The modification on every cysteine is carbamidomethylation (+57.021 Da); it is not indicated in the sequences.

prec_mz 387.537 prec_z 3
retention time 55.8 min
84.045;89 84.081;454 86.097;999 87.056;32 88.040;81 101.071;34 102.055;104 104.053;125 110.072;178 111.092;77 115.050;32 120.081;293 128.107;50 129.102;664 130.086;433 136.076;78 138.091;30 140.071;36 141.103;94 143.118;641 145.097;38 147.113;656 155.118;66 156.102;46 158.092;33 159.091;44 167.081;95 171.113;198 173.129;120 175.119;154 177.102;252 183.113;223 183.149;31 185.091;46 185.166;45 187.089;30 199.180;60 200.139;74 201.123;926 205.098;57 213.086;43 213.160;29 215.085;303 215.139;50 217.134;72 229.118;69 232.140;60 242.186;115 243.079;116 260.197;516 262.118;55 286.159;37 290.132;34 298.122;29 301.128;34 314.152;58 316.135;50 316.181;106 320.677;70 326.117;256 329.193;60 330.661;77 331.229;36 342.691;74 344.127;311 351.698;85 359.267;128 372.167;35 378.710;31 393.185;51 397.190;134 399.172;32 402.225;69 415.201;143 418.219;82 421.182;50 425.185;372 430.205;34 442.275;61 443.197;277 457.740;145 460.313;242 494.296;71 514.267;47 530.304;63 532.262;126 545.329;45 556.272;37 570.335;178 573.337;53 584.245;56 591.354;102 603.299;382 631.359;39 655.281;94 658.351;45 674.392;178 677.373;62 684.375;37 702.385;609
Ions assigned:
- 147.113: y1
- 260.197: y2
- 331.229: y3
- 494.296: y4
- 631.359: y5
- 316.181: y5^2+
- 702.385: y6
- 351.698: y6^2+
- 402.225: y7^2+
- 229.118: b2
- 129.102: y1-H2O
- 130.086: y1-NH3
- 242.186: y2-H2O
- 457.740: y8-H2O^2+
- 88.040: a1
- 201.123: a2
- 372.167: int AHY
- 84.045: immonium E-H2O
- 84.081: immonium K-NH3
- 86.097: immonium L/I
- 102.055: immonium E
- 110.072: immonium H
- 136.076: immonium Y
Peptide candidates: {"DLETAHYALK": "99%"}
PTMs: none | Monoisotopic mass: 1159.5873 Da | Backbone bonds with an ion: 8 of 9 | Protein: Dolichyl-diphosphooligosaccharide--protein glycosyltransferase subunit 2 (NEMVEDRAFT_v1g245416, A7SI16) | Residues: 46-55

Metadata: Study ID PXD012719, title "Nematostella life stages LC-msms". In terms of species, the sample is from Nematostella vectensis. Digestion was done with trypsin. Fragmentation was carried out by HCD, with Q Exactive as the instrument.